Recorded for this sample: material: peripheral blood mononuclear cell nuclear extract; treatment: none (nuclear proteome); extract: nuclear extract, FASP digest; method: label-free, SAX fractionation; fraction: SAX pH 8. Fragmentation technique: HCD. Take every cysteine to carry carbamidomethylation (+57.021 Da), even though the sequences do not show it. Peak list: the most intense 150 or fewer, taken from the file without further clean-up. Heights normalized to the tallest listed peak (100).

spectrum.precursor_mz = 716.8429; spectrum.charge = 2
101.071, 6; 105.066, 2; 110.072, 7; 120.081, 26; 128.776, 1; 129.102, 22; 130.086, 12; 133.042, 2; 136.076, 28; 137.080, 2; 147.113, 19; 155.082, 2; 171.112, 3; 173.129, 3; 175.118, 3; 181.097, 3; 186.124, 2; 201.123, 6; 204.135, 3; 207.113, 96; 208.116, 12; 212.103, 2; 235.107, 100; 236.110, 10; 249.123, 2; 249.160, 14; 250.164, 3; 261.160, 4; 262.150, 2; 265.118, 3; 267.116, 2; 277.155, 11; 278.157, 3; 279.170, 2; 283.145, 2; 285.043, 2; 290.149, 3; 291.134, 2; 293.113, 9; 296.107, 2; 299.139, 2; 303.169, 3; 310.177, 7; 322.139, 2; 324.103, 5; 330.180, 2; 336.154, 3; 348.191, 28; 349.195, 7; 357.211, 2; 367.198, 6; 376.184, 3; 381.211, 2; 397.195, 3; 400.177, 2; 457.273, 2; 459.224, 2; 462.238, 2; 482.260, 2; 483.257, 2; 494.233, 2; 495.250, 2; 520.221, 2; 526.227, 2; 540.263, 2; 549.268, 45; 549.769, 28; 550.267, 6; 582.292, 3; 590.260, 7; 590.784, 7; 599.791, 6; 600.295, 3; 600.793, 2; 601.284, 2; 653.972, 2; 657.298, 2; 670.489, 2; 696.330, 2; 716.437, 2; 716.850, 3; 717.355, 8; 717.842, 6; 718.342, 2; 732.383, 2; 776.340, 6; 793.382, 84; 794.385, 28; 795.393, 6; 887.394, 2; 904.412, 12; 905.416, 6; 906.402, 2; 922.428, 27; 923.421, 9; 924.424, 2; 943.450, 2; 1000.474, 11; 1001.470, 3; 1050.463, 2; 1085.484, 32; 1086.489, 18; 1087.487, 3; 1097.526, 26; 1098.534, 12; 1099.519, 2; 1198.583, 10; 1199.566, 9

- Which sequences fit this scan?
  SFLYEPNSQGYK (0.99)

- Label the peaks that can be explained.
    101.07 immonium Q
  120.08 immonium F
  129.10 y1-H2O
  130.09 y1-NH3
  136.08 immonium Y
  137.08 immonium Y 13C
  147.11 y1
  207.11 a2
  208.12 a2 13C
  212.10 PN internal
  235.11 b2
  236.11 b2 13C
  249.16 LY-CO internal
  250.16 LY-CO internal 13C
  261.16 FL internal
  265.12 YE-CO internal
  277.16 LY internal
  278.16 LY internal 13C
  293.11 YE internal
  310.18 y2
  330.18 b3-H2O
  348.19 b3
  349.20 b3 13C
  367.20 y3
  397.20 y7++
  495.25 y4
  582.29 y5
  590.78 y10-H2O++
  599.79 y10++
  600.30 y10++ 13C
  600.79 y10++ 13C2
  696.33 y6
  793.38 y7
  794.39 y7 13C
  795.39 y7 13C2
  904.41 y8-H2O
  905.42 y8-H2O 13C
  922.43 y8
  1085.48 y9
  1086.49 y9 13C
  1087.49 y9 13C2
  1198.58 y10

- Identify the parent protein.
  SURP and G-patch domain-containing protein 1 (SUGP1, Q8IWZ8), residues 296 to 307.

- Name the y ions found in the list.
  y1, y2, y3, y4, y5, y6, y7, y8, y9 and y10.